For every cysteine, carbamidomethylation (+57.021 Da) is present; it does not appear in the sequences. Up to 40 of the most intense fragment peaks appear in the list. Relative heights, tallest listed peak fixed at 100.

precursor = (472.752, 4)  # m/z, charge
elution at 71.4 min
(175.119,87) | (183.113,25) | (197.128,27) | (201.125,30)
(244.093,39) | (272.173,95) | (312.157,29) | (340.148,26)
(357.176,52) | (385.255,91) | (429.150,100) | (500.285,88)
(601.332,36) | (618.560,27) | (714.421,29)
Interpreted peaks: y1 (175.119); a2 (201.125); internal-DQ (244.093); y2 (272.173); b3-NH3 (340.148); b3 (357.176); y3 (385.255); y4 (500.285); y5 (601.332); y6 (714.421)
Possible identities:
1. LDQITVEEVM(ox)LTDIPR	probable
Modifications: oxidation on M10 | Molecular formula: C81H138N20O29S | Calculated mass: 1886.9659 Da | Matched intensity: 73% | Bond coverage: 7 of 15 | Stretches of unproven order: L1-Q3, I4-M10

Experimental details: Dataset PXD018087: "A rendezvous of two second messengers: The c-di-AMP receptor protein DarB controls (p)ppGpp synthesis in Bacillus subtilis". The sample comes from Bacillus subtilis subsp. subtilis str. 168. Recorded for this sample: strain: 168; material: affinity pull-down eluate; extract: SDS-PAGE gel band, in-gel trypsin digest. Protein digestion was performed with trypsin. Precursors were fragmented using HCD.